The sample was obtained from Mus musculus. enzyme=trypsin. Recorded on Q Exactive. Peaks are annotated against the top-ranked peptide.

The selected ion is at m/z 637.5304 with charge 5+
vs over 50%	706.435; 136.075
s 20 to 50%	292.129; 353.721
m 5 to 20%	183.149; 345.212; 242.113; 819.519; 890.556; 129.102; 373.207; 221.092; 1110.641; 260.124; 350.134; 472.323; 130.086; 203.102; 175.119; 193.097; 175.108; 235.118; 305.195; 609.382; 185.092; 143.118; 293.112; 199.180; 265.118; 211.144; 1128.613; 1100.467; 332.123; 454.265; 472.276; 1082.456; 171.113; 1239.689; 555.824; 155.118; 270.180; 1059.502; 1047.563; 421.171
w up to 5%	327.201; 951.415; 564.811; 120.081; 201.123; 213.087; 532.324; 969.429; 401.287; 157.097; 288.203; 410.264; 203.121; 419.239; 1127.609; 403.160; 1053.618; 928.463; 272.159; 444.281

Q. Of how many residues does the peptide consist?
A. 30 amino acid residues.

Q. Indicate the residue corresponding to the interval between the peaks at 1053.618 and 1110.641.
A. Between the peaks lies a gap of 57.023, matching glycine (G), for which the residue mass is 57.021.

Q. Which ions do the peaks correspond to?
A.
* 706.435 = y6
* 136.075 = immonium Y
* 292.129 = internal GYA
* 353.721 = y6^2
* 183.149 = internal PI-28
* 345.212 = a4
* 242.113 = b3-18
* 819.519 = y7
* 890.556 = y8
* 129.102 = internal GV-28
* 373.207 = b4
* 221.092 = internal GY
* 1110.641 = y10
* 260.124 = b3
* 350.134 = internal YEG
* 472.323 = y4
* 203.102 = b2
* 175.119 = y1
* 193.097 = internal GY-28
* 175.108 = a2
* 235.118 = internal PH
* 305.195 = y5^2
* 609.382 = y5
* 185.092 = b2-18
* 143.118 = internal GI-28
* 293.112 = internal YE
* 265.118 = internal YE-28
* 211.144 = internal PI
* 332.123 = internal YEG-18
* 454.265 = b5-18
* 472.276 = b5
* 171.113 = internal GI
* 1239.689 = y11
* 555.824 = y10^2
* 270.180 = internal GIV
* 421.171 = internal EGYA
* 201.123 = internal VT
* 532.324 = internal PHAIL
* 401.287 = y3
* 157.097 = internal GV
* 288.203 = y2
* 410.264 = y7^2
* 419.239 = internal ALPH
* 1053.618 = y9
* 272.159 = internal TGI
* 444.281 = a5

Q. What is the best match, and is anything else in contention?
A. TTGIVMDSGDGVTHTVPIYEGYALPHAILR
Estimated confidence: secure

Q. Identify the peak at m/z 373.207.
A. The signal at m/z 373.207 is annotated b4: the first 4 residues (TTGI), charge 1+.

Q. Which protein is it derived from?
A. Actin, cytoplasmic 2 (Actg1, P63260), residues 148 to 177; the same sequence is also encoded elsewhere (other genes: 2).

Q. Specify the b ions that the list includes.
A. b2, b3, b4 and b5.